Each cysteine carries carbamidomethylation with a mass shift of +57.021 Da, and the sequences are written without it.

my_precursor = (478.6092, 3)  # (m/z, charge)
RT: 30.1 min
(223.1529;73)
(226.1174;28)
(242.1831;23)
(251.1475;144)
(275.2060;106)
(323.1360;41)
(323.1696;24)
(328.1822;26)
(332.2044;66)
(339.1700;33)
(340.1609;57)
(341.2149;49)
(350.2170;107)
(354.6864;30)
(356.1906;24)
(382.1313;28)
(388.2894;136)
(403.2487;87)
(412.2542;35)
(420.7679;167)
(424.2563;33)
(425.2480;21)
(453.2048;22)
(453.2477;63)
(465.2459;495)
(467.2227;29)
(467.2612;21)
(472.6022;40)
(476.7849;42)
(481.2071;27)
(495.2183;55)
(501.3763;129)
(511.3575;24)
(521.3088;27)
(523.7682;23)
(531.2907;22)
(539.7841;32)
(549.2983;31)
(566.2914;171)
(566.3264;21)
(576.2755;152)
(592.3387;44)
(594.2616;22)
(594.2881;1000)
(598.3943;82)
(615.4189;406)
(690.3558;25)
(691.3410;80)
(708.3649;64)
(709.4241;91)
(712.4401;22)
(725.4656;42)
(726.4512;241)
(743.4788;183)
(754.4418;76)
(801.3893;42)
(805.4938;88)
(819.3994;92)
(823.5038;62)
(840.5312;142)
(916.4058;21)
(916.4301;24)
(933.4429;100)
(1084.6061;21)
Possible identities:
1) SNFREGIELIKK, 0.35
Measured neutral mass: 1432.806 Da
Fragment matches: y2 (275.2060), y3 (388.2894), b8^2 (467.2227), precursor-H2O^3 (472.6022), y4 (501.3763), b9^2 (523.7682), b8-NH3 (916.4058), b8 (933.4429)

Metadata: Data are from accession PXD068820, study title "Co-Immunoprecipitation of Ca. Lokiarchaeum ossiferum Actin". The specimen is from Candidatus Lokiarchaeum ossiferum. The protease here was trypsin. Instrument of acquisition: timsTOF HT.